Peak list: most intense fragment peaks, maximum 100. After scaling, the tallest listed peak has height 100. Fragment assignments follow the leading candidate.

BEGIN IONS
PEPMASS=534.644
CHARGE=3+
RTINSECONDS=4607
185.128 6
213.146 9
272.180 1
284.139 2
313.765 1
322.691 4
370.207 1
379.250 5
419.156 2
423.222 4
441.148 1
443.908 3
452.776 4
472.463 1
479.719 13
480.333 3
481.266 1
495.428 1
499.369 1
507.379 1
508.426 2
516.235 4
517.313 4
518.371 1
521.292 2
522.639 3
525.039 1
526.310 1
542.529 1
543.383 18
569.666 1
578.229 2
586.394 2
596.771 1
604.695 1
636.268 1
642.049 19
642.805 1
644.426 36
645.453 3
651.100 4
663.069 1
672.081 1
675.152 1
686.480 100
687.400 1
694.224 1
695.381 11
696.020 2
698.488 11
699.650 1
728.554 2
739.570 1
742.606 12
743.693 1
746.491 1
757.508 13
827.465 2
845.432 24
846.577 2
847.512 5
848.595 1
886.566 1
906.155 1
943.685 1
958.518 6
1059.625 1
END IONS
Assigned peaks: y5++ = 272.180; y6++ = 322.691; y7 = 757.508; y7++ = 379.250; y8++ = 452.776; y13++ = 695.381; b8 = 845.432; b9 = 958.518; y5-NH3 = 526.310; y8-H2O = 886.566
Best hit: VIAEDLGFLTPSVLK
Confidence: probable, 90%
Modifications: none | Bond coverage: 5 of 14 | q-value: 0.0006 | Neutral mass: 1600.910 Da

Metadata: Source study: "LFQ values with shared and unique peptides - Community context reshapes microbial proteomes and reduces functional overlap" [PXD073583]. The sample: medium: YCFA medium. The sample was digested using trypsin. Fragmentation: CID.